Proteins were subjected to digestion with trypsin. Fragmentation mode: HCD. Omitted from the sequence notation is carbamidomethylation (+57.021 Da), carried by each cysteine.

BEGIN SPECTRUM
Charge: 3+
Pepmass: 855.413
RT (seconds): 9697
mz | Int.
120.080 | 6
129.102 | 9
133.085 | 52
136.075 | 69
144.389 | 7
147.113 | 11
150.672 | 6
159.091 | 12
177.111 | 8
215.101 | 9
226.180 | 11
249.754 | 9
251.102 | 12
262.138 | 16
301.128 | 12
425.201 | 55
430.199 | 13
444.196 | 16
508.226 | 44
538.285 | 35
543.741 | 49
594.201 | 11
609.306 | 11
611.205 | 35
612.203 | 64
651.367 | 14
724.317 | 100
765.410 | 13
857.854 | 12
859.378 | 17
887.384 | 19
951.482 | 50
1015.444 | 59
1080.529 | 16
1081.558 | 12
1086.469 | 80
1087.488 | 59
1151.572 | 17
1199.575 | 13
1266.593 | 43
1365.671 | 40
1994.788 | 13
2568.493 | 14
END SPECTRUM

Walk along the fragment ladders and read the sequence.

The 3+ precursor at m/z 855.413 corresponds to a neutral mass of 2563.217 Da.

y ions read from the C-terminal end; the starting point is water plus a proton (19.018):
y1 147.113: +128.095 = K
y2 262.138: +115.025 = D
y3 425.201: +163.063 = Y
y4 538.285: +113.084 = L/I
y5 651.367: +113.082 = L/I
y6 765.410: +114.043 = N
y7 951.482: +186.072 = W
y8 1080.529: +129.047 = E
y9 1151.572: +71.043 = A
y10 1266.593: +115.021 = D
y11 1365.671: +99.078 = V
Gap from the last y ion to MH+: 1198.55 = an unread stretch

b series, read from the N-terminus, starting from a proton (1.007):
b 724.317: +723.310 = an unread stretch
b 887.384: +163.067 = Y
b 1015.444: +128.060 = Q
b 1086.469: +71.025 = A

From b 1086.469, y 1365.671 and the neutral mass: 113.09 = L/I

The steps fix {723.310}YQALVDAEWNLLYDK, where a mass stands for residues that they leave open. Any L could be I.

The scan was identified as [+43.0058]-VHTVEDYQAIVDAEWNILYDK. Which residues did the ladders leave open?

[+43.0058]-VHTVED accounts for the 723.310 gap (calc. 723.319).
Total: 2563.223 Da calculated, 2563.217 Da from the precursor.

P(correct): 99%
Peaks accounted for: 147.113 y1, 262.138 y2, 425.201 y3, 538.285 y4, 651.367 y5, 765.410 y6, 951.482 y7, 1080.529 y8, 1151.572 y9, 1266.593 y10, 1365.671 y11, 724.317 b6, 887.384 b7, 444.196 b7++, 1015.444 b8, 508.226 b8++, 1086.469 b9, 543.741 b9++, 1199.575 b10, 129.102 y1-H2O, 215.101 VD internal, 301.128 WN internal, 136.075 imm. Y, 159.091 imm. W